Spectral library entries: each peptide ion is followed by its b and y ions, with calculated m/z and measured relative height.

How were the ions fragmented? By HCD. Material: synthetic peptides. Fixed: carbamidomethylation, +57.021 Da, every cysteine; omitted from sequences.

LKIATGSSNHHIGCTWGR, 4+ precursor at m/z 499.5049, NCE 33
175.119 23 y1
209.614 4 y3(2+)
232.140 44 y2
242.186 60 b2
260.137 8 y4(2+)
340.153 3 y5(2+)
355.270 24 b3
375.179 2 y9(3+)
413.193 2 y10(3+)
418.220 65 y3
425.205 5 y7(2+)
426.307 2 b4
439.574 3 b13(3+)
442.204 8 y11(3+)
471.214 15 y12(3+)
490.221 16 y13(3+)
493.735 27 y8(2+)
519.267 52 y4
523.904 36 y14(3+)
547.583 18 y15(3+)
562.264 30 y9(2+)
573.804 15 b11(2+)
585.278 9 y16(3+)
619.286 18 y10(2+)
627.976 20 y17(3+)
662.802 28 y11(2+)
679.298 23 y5
706.318 29 y12(2+)
734.829 85 y13(2+)
736.320 98 y6
785.352 100 y14(2+)
820.871 76 y15(2+)
849.404 46 y7
877.413 11 y16(2+)
986.463 32 y8
1009.543 5 b10
1123.521 4 y9

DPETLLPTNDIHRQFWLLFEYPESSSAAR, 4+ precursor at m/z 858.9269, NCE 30
175.119 6 y1
213.087 12 b2
246.132 1 y5(2+)
246.156 2 y2
317.193 2 y3
342.130 10 b3
402.696 38 y8(2+)
404.225 4 y4
443.177 13 b4
484.228 7 y9(2+)
491.257 7 y5
556.261 12 b5
578.289 29 y6
655.327 1 b16(3+)
669.345 16 b6
693.022 2 b17(3+)
696.350 2 y17(3+)
707.332 20 y7
804.385 100 y8
815.913 2 b14(2+)
867.446 1 b8
889.447 4 b15(2+)
967.448 20 y9
982.487 11 b16(2+)
1039.029 7 b17(2+)
1095.571 8 b18(2+)
1096.491 12 y10
1096.516 12 b10
1112.550 2 y18(2+)
1169.092 2 y19(2+)
1169.105 2 b19(2+)
1209.600 1 b11
1233.626 4 b20(2+)
1243.559 8 y11
1356.643 3 y12
1382.677 2 y23(2+)
1469.727 1 y13

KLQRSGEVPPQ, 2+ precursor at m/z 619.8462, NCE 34
147.076 25 y1
244.129 33 y2
341.182 100 y3
449.759 7 b8(2+)
498.285 27 b9(2+)
546.812 7 b10(2+)
555.799 3 y10(2+)
799.442 36 b7
898.510 63 b8
995.563 4 b9
997.506 4 y9
1110.590 3 y10

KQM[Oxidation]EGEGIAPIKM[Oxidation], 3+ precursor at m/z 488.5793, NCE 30
166.053 13 y1
252.646 50 y4(2+)
257.161 1 b2
267.123 1 b4(2+)
288.165 22 y5(2+)
294.148 33 y2
295.634 1 b5(2+)
360.155 4 b6(2+)
388.666 9 b7(2+)
404.196 4 b3
407.232 11 y3
445.208 3 b8(2+)
480.726 1 b9(2+)
504.285 100 y4
533.239 4 b4
575.322 54 y5
590.260 6 b5
688.406 1 y6
719.303 11 b6
745.428 5 y7
776.324 53 b7
889.408 18 b8
960.445 3 b9

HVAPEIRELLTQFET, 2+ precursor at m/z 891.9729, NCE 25
237.135 100 b2
308.172 43 b3
396.177 6 y3
524.235 6 y4
534.267 3 b5
625.283 8 y5
647.351 2 b6
694.388 25 b12(2+)
738.367 6 y6
738.391 6 y12(2+)
767.922 29 b13(2+)
803.452 2 b7
832.444 72 b14(2+)
1045.579 8 b9
1136.595 2 y9
1158.663 16 b10
1249.679 3 y10
1259.711 7 b11
1387.769 3 b12
1475.774 29 y12
1546.811 41 y13

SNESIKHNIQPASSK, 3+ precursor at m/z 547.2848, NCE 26
147.113 5 y1
202.082 46 b2
234.145 5 y2
245.137 6 y5(2+)
309.166 1 y6(2+)
321.177 5 y3
331.125 17 b3
365.708 1 y7(2+)
392.214 3 y4
398.701 3 b7(2+)
418.157 4 b4
422.730 3 y8(2+)
455.723 27 b8(2+)
489.267 89 y5
491.259 15 y9(2+)
512.265 34 b9(2+)
531.241 1 b5
555.307 24 y10(2+)
576.294 35 b10(2+)
611.849 18 y11(2+)
617.325 28 y6
655.365 85 y12(2+)
659.336 1 b6
660.339 2 b12(2+)
703.855 4 b13(2+)
719.886 100 y13(2+)
730.409 10 y7
747.371 6 b14(2+)
776.908 6 y14(2+)
796.395 2 b7
844.452 8 y8
910.438 4 b8
981.511 5 y9
1023.522 3 b9
1151.580 2 b10

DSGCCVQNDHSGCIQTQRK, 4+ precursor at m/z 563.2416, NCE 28
147.113 6 y1
203.066 27 b2
266.664 2 y4(2+)
330.693 2 y5(2+)
405.540 3 y10(3+)
420.118 5 b4
431.272 2 y3
443.882 2 y11(3+)
481.897 9 y12(3+)
495.761 2 y8(2+)
524.583 21 y13(3+)
532.320 7 y4
539.277 8 y9(2+)
557.606 55 y14(3+)
607.807 7 y10(2+)
610.949 100 y15(3+)
660.379 4 y5
664.293 40 y16(3+)
665.320 10 y11(2+)
683.300 87 y17(3+)
712.311 4 y18(3+)
722.341 20 y12(2+)
786.371 28 y13(2+)
835.905 13 y14(2+)
915.920 22 y15(2+)

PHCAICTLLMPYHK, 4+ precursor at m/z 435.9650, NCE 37
147.113 40 y1
235.119 100 b2
272.648 9 y4(2+)
284.172 84 y2
395.150 51 b3
447.235 16 y3
466.187 74 b4
544.288 88 y4
579.271 38 b5
675.328 26 y5
788.412 11 y6
840.349 13 b7

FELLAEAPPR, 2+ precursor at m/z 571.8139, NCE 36
175.119 25 y1
272.172 4 y2
277.118 100 b2
369.224 28 y3
390.202 24 b3
440.262 52 y4
569.304 30 y5
640.341 89 y6
753.425 56 y7
866.509 34 y8

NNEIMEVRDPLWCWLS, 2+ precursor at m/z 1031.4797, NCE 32
229.093 100 b2
358.136 98 b3
405.213 9 y3
471.220 37 b4
599.780 10 b10(2+)
829.377 34 b13(2+)
986.472 13 b8
1101.499 49 b9
1232.588 33 y9
1311.636 73 b11
1497.715 50 b12
1591.740 15 y12
1657.746 12 b13

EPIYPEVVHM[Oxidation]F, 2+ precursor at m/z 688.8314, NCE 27
166.086 52 y1
227.103 8 b2
313.122 5 y2
340.187 3 b3
437.710 19 y7(2+)
450.181 19 y3
503.250 6 b4
549.249 8 y4
624.310 5 y10(2+)
648.317 9 y5
777.360 6 y6
874.413 100 y7
1037.476 20 y8
1064.541 9 b9
1247.613 10 y10

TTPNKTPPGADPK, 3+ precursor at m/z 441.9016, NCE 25
147.113 4 y1
203.103 37 b2
244.166 100 y2
292.656 1 y6(2+)
341.182 3 y7(2+)
359.193 1 y3
370.701 1 b7(2+)
391.706 1 y8(2+)
430.230 1 y4
455.753 1 y9(2+)
487.251 3 y5
512.775 3 y10(2+)
540.770 1 b11(2+)
542.293 1 b5
561.301 62 y11(2+)
584.304 13 y6
611.825 1 y12(2+)
643.341 4 b6
681.357 20 y7
740.394 1 b7
782.404 7 y8
910.499 3 y9
1024.542 1 y10